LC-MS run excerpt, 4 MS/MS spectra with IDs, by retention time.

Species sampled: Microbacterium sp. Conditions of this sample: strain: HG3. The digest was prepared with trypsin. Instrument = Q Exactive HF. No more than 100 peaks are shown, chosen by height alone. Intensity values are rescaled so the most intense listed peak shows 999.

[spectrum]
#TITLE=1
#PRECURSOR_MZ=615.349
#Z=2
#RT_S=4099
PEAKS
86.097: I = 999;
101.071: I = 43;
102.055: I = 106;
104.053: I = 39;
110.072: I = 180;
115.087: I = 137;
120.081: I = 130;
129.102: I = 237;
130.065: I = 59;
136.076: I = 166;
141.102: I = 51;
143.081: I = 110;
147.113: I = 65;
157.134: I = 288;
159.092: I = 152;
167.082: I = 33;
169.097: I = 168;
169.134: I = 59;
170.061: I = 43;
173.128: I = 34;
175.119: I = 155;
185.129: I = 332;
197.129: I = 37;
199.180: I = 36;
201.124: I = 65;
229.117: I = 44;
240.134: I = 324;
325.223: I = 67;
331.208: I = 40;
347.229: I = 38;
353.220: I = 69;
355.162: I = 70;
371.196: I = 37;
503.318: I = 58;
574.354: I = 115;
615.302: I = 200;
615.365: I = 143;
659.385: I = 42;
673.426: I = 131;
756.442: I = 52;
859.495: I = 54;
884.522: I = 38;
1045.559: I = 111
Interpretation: IAADWVAGVSIK (secure)
Matched intensity: 55%; Bond coverage: 7 of 11
Matched peaks:
y1+ 147.113
y3+ 347.229
y5+ 503.318
y6+ 574.354
y7+ 673.426
y8+ 859.495
y10+ 1045.559
b2+ 185.129
b4+ 371.196
y1-H2O+ 129.102
a2+ 157.134
int. AA-CO 115.087
int. AA 143.081
int. SI-CO 173.128
int. SI 201.124
immonium L/I 86.097
immonium W 159.092

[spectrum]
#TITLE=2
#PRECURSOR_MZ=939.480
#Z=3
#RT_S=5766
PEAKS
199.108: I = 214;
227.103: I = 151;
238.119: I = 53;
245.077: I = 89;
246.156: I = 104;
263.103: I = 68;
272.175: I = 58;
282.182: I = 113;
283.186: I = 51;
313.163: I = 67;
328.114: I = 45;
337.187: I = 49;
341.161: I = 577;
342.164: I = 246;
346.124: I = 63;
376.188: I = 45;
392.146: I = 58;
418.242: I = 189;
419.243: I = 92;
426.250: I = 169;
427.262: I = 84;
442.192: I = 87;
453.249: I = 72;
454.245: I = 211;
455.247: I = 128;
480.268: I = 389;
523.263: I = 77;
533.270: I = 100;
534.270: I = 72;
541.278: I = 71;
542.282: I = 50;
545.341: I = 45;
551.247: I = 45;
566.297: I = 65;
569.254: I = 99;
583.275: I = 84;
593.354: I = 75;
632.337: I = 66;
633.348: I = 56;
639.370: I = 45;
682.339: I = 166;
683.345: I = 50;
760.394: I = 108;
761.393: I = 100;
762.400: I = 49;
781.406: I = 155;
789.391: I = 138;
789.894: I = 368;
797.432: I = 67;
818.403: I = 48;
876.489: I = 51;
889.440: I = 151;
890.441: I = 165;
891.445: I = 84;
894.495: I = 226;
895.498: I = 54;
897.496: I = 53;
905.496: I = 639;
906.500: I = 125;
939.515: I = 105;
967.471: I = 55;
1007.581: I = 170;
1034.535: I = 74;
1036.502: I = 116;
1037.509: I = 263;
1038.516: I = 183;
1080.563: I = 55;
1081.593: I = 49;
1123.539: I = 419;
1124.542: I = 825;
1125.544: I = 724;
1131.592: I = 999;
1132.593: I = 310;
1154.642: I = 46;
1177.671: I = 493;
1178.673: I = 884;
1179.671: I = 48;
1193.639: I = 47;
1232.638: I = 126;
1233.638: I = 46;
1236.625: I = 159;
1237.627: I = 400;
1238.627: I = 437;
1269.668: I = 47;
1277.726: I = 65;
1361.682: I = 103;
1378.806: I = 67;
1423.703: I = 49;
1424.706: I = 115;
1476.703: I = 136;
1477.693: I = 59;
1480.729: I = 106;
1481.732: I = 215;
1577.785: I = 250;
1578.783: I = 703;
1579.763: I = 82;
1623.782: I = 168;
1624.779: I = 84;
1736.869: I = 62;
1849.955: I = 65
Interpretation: ADPTGPSEIVLLFDETPEPSQLPHAR (secure)
Matched intensity: 26%; Bond coverage: 13 of 25
Matched peaks:
y2+ 246.156
y4+ 480.268
y5+ 593.354
y8+ 905.496
y8++ 453.249
y9+ 1034.535
y10+ 1131.592
y10++ 566.297
y11+ 1232.638
y12+ 1361.682
y13+ 1476.703
y14+ 1623.782
y15+ 1736.869
y16+ 1849.955
b5+ 442.192
b10+ 967.471
b11+ 1080.563
b12+ 1193.639
int. DET-H2O 328.114
int. DET 346.124
int. LFD 376.188
int. FDE 392.146
int. LPHA 419.243
int. PTGPSE 569.254
int. PSEIVL 639.370
y8+ M+1 906.500
y10+ M+1 1132.593
y11+ M+1 1233.638
y14+ M+1 1624.779
Likely interfering peptide: VSIPGWISFEQVDTAAR [z=2] - y4+ 418.242, y5+ 533.270, y6+ 632.337, y7+ 760.394, y8+ 889.440, y9+ 1036.502, y10+ 1123.539, y11+ 1236.625

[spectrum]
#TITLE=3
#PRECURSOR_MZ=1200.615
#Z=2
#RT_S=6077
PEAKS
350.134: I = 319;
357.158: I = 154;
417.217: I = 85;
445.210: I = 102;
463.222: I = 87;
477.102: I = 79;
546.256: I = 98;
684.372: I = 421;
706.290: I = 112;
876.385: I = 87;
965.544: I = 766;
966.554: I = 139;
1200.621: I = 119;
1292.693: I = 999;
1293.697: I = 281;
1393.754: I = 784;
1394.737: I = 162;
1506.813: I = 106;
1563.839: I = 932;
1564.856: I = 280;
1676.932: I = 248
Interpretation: EGYIC[Carbamidomethyl]TIGITPTEPAIGFGYIK (probable)
Matched intensity: 89%; Bond coverage: 9 of 21
Matched peaks:
y6+ 684.372
y9+ 965.544
y12+ 1292.693
y13+ 1393.754
y14+ 1506.813
y15+ 1563.839
y16+ 1676.932
b3+ 350.134
b4+ 463.222
b4-H2O+ 445.210
b6-H2O+ 706.290
b8-H2O+ 876.385
y9+ M+1 966.554
y12+ M+1 1293.697
y15+ M+1 1564.856

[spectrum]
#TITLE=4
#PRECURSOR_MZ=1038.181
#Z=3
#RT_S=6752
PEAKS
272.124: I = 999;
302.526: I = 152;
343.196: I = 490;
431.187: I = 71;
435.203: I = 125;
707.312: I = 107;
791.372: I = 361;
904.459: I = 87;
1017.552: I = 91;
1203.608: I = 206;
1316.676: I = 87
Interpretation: VGDVPAFDFEPKDHLELGELLGAIDMER (probable)
Matched intensity: 67%; Bond coverage: 6 of 27
Matched peaks:
y3+ 435.203
y7+ 791.372
y8+ 904.459
y9+ 1017.552
y11+ 1203.608
b3+ 272.124